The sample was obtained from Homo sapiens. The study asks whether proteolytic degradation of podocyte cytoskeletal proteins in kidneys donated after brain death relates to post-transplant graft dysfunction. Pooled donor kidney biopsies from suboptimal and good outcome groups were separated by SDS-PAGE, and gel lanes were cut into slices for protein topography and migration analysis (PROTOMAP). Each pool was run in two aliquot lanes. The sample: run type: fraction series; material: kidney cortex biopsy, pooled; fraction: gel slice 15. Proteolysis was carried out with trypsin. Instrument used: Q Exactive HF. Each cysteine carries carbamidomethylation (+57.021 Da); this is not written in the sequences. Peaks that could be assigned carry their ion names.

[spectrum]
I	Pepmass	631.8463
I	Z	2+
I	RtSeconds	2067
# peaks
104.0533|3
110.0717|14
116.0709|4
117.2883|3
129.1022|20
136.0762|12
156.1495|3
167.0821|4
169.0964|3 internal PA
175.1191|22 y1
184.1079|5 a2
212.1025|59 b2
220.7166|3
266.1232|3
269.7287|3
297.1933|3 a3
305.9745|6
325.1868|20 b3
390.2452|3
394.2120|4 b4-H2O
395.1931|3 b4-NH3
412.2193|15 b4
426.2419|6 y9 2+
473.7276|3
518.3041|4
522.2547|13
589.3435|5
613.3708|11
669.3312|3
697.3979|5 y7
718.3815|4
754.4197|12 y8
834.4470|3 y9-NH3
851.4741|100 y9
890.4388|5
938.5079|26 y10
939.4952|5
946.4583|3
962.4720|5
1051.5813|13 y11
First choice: PNLSPGPSPAVAR 99%
Precursor error: +0.1 ppm; Share of listed intensity explained: 68%; Bonds covered: 6 of 12; From protein: 11-beta-hydroxysteroid dehydrogenase type 2 (HSD11B2, P80365); Taxon: Homo sapiens; Termini: one end was not made by the enzyme